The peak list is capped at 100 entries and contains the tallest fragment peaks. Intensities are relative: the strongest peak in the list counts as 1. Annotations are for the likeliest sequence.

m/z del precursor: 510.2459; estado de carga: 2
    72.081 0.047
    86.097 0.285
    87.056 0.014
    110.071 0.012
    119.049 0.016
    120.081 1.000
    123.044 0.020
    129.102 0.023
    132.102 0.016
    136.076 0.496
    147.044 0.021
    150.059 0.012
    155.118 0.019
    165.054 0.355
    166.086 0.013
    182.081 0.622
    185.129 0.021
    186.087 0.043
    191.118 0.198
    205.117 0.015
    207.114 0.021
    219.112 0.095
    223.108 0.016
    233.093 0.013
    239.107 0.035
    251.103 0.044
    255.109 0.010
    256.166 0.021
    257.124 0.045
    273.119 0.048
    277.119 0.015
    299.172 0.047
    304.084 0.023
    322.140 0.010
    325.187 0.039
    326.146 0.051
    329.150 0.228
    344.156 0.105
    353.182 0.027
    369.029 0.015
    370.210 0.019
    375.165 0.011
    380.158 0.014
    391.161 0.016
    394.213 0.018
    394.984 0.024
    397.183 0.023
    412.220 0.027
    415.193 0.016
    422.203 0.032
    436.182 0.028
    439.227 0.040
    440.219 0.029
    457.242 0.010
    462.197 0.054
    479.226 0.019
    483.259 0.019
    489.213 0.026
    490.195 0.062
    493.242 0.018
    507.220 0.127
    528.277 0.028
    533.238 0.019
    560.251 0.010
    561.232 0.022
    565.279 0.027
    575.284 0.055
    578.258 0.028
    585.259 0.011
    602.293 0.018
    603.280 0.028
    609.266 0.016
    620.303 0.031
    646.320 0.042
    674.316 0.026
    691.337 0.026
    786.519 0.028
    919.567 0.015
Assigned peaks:
182.081 → y1 +Y
329.150 → y2 +F
251.103 → b2 +YS
322.140 → b3 +A
436.182 → b4 +N
507.220 → b5 +A
620.303 → b6 +I
691.337 → b7 +A
233.093 → b2-H2O
489.213 → b5-H2O
490.195 → b5-NH3
602.293 → b6-H2O
603.280 → b6-NH3
674.316 → b7-NH3
223.108 → a2
479.226 → a5
185.129 → int AI
186.087 → int AN
191.118 → int AF-CO
219.112 → int AF
255.109 → int SAN-H2O
256.166 → int AIA
257.124 → int ANA
273.119 → int SAN
299.172 → int NAI
344.156 → int SANA
370.210 → int ANAI
86.097 → immonium L/I
87.056 → immonium N
120.081 → immonium F
136.076 → immonium Y
Call: YSANAIAFY
Certainty: almost certain
PTMs: none
Elemental formula: C49H66N10O14
Error: +1.2 ppm
Explained intensity: 72%
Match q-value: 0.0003
Species: Homo sapiens
Residues the ladder does not order: Y1-S2

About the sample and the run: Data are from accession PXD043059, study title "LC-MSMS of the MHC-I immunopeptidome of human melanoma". The origin of the sample is Homo sapiens. The workflow contained no protease digestion step. Spectrometer: orbitrap.